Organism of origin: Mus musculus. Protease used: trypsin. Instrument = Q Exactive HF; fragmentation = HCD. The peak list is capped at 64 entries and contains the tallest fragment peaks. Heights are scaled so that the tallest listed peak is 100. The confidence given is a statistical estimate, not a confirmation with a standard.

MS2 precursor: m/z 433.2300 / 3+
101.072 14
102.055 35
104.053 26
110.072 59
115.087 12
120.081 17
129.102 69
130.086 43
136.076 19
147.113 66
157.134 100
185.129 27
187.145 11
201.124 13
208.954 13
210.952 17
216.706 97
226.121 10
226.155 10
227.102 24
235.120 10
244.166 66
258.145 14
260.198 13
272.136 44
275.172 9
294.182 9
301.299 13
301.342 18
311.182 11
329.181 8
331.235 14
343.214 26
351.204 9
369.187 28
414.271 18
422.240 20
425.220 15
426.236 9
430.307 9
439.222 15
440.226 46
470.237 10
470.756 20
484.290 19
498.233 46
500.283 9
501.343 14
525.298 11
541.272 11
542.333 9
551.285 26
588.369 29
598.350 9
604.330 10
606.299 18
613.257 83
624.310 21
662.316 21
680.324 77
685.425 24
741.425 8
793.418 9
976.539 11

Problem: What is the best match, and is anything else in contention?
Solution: RDPEDPSAVALK
Confidence in the match: 0.99

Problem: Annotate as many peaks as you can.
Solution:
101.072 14 n/a
102.055 35 imm. E
104.053 26 n/a
110.072 59 n/a
115.087 12 n/a
120.081 17 n/a
129.102 69 y1-H2O
130.086 43 y1-NH3
136.076 19 n/a
147.113 66 y1
157.134 100 n/a
185.129 27 n/a
187.145 11 n/a
201.124 13 n/a
208.954 13 n/a
210.952 17 n/a
216.706 97 n/a
226.121 10 n/a
226.155 10 n/a
227.102 24 n/a
235.120 10 n/a
244.166 66 n/a
258.145 14 int SAV
260.198 13 y2
272.136 44 b2
275.172 9 n/a
294.182 9 n/a
301.299 13 n/a
301.342 18 n/a
311.182 11 n/a
329.181 8 int SAVA
331.235 14 y3
343.214 26 y7 2+
351.204 9 n/a
369.187 28 b3
414.271 18 n/a
422.240 20 n/a
425.220 15 n/a
426.236 9 int PSAVA
430.307 9 y4
439.222 15 n/a
440.226 46 n/a
470.237 10 a4
470.756 20 n/a
484.290 19 n/a
498.233 46 b4
500.283 9 n/a
501.343 14 y5
525.298 11 n/a
541.272 11 n/a
542.333 9 n/a
551.285 26 n/a
588.369 29 y6
598.350 9 n/a
604.330 10 n/a
606.299 18 n/a
613.257 83 b5
624.310 21 n/a
662.316 21 n/a
680.324 77 n/a
685.425 24 y7
741.425 8 n/a
793.418 9 n/a
976.539 11 n/a

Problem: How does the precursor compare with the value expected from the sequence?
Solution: Compared with the calculated m/z (433.2297), the error amounts to +0.6 ppm.

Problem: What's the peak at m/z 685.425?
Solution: m/z 685.425 is y7: the last 7 residues (PSAVALK), charge 1+.